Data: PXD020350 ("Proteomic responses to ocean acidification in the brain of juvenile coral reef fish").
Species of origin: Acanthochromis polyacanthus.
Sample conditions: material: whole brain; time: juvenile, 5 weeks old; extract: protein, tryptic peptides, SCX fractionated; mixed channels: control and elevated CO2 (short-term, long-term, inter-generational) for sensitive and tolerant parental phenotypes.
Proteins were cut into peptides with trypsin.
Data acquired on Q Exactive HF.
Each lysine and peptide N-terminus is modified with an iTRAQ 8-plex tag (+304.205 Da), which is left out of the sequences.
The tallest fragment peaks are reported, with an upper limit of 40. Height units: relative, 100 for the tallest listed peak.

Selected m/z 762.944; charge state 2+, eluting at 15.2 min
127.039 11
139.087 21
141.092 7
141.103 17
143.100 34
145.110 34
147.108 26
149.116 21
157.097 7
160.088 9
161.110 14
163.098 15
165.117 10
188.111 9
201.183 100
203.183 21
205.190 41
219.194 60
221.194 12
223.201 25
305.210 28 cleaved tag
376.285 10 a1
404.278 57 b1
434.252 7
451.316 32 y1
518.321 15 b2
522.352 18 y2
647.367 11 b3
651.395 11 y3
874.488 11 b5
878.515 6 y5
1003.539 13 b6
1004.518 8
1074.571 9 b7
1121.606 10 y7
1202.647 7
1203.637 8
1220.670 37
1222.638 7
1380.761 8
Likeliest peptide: VNENIEAK (confident, 99%)
Mods: only the fixed ones | Calculated mass: 1523.8769 Da | Bonds covered: 6 of 7 | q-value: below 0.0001 | Measured neutral mass: 1523.873 Da